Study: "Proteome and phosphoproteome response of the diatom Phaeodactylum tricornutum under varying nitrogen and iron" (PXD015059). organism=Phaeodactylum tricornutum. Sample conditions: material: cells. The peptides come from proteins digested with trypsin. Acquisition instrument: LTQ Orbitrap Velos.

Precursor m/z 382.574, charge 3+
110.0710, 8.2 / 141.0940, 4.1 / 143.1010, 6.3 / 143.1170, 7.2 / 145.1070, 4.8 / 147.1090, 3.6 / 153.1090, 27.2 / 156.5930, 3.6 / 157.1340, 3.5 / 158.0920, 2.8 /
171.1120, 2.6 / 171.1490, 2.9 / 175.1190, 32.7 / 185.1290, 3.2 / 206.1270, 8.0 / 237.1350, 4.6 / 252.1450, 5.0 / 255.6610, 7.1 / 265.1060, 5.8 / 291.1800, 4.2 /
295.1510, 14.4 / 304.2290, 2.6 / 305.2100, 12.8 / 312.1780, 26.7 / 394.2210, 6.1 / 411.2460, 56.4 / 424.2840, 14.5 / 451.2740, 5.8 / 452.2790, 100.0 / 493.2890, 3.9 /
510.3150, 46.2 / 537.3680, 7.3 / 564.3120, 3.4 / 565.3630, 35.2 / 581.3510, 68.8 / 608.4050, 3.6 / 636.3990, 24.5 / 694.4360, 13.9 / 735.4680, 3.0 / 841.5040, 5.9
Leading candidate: [iTRAQ8plex]-FLAVVHR
Conf.: very strong, 99%
Not ruled out: none found
PTMs: an iTRAQ 8-plex tag on the N-terminus
Formula: C47[13C]7H88N15[15N]O11
Explained intensity: 87%
Cleavages seen: 6 of 6
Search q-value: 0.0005
Protein's organism: Phaeodactylum tricornutum
Ions assigned:
110.0710: imm(H)
143.1170: internal-AV-CO
156.5930: y2^2
157.1340: internal-LA-CO
158.0920: y1-NH3
171.1120: internal-AV
175.1190: y1
185.1290: internal-LA
206.1270: y3^2
237.1350: internal-VH
255.6610: y4^2
291.1800: y5^2
295.1510: y2-NH3
305.2100: whole tag
312.1780: y2
394.2210: y3-NH3
411.2460: y3
424.2840: a1
452.2790: b1
493.2890: y4-NH3
510.3150: y4
537.3680: a2
565.3630: b2
581.3510: y5
608.4050: a3
636.3990: b3
694.4360: y6
735.4680: b4